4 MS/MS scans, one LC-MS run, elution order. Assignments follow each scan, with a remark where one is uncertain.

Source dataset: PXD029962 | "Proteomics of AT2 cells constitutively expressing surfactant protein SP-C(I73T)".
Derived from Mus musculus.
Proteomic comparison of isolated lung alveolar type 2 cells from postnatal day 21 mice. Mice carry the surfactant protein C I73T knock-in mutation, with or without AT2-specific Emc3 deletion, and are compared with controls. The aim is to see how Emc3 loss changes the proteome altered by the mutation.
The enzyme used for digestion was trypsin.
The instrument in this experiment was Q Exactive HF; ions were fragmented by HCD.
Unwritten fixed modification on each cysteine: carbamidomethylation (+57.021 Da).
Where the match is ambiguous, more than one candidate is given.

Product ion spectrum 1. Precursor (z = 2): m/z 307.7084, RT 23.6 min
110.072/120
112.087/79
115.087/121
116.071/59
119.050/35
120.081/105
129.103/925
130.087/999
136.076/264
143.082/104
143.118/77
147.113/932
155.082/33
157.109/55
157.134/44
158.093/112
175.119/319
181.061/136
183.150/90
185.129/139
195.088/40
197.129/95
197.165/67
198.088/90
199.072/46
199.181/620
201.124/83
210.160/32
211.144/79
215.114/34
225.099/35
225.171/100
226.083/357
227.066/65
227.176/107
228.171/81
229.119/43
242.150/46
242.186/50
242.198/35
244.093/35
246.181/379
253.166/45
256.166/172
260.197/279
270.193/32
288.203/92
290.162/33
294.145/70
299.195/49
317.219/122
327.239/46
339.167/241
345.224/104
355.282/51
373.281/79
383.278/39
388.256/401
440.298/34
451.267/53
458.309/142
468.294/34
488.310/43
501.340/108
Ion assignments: -
Possible identities: unassigned

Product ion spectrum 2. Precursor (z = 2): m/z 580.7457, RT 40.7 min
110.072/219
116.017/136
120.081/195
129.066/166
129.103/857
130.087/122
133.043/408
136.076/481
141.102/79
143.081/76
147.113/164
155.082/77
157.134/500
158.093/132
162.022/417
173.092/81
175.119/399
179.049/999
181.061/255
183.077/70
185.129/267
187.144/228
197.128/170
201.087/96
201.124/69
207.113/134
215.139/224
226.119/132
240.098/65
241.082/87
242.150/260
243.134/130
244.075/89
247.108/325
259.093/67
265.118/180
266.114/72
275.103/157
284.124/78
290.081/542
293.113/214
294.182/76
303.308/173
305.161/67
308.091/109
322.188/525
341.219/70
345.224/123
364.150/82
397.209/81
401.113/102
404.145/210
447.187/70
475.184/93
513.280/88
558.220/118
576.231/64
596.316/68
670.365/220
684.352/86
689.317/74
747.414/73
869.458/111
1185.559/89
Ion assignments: -
Possible identities: unknown

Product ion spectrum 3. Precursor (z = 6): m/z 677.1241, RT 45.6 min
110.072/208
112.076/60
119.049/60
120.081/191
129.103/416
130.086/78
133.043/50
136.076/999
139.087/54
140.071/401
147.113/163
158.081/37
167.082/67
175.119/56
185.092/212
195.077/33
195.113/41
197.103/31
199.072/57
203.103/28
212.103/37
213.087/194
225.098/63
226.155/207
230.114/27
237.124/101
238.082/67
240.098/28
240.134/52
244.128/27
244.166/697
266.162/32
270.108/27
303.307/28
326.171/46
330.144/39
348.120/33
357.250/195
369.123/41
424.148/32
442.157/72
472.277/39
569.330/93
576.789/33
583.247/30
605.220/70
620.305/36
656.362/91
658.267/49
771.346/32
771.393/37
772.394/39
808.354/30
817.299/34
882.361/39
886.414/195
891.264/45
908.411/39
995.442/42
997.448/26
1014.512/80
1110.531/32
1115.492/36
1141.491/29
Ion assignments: -
Possible identities: unassigned

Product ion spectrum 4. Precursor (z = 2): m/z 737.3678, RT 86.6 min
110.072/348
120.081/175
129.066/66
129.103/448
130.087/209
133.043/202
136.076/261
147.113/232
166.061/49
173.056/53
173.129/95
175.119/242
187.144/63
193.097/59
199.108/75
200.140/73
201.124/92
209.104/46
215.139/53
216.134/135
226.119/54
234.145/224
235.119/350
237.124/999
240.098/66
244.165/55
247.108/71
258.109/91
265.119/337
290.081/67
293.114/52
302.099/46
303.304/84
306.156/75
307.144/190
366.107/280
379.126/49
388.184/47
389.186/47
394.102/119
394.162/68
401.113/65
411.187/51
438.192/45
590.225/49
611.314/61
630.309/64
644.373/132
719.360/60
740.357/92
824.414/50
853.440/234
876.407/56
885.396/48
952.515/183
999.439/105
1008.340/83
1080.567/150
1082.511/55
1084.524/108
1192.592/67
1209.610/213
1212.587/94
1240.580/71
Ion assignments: -
Possible identities: no reliable match